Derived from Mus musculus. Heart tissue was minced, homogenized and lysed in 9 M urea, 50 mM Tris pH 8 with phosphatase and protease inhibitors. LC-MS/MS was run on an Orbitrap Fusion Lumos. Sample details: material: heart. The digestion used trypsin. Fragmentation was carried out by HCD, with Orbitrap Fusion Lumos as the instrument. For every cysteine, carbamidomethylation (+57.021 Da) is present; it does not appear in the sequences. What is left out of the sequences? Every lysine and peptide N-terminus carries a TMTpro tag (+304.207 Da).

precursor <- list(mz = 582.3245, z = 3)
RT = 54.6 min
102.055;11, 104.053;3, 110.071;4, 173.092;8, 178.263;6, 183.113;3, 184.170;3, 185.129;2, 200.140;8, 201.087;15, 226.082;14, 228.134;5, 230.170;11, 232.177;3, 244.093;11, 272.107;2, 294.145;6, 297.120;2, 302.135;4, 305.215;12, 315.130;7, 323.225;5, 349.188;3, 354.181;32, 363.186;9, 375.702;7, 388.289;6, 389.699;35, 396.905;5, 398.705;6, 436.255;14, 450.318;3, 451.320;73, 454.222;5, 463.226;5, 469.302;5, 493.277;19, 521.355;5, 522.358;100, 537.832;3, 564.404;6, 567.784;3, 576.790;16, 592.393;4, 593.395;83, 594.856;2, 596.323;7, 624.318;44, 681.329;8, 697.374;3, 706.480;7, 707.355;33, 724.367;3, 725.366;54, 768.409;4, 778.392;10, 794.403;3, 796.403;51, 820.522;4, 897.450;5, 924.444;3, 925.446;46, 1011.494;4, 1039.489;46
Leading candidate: MGMTAENLAAK
Match probability: 0.99
Modified residues: only the fixed ones
Calculated mass: 1743.9509 Da
Matched intensity: 76%
Protein: 3-ketoacyl-CoA thiolase, mitochondrial (Acaa2, Q8BWT1)
Protein positions: 161-171
Taxon: Mus musculus
Precursor neutral mass: 1743.952 Da
Peptide ends: one end was not made by the enzyme
Stretches of unproven order: none
Annotation:
* 451.320 = y_1
* 522.358 = y_2
* 593.395 = y_3
* 706.480 = y_4
* 820.522 = y_5
* 436.255 = b_1
* 493.277 = b_2
* 624.318 = b_3
* 725.366 = b_4
* 796.403 = b_5
* 925.446 = b_6
* 1039.489 = b_7
* 707.355 = b_4-H2O
* 778.392 = b_5-H2O
* 596.323 = a_3
* 697.374 = a_4
* 768.409 = a_5
* 897.450 = a_6
* 1011.494 = a_7
* 173.092 = int(TA)
* 185.129 = int(LA)
* 200.140 = int(NL-CO)
* 201.087 = int(AE)
* 226.082 = int(EN-H2O)
* 228.134 = int(NL)
* 244.093 = int(EN)
* 297.120 = int(AEN-H2O)
* 302.135 = int(TAE)
* 315.130 = int(AEN)
* 102.055 = imm. E
* 104.053 = imm. M
* 305.215 = cleaved tag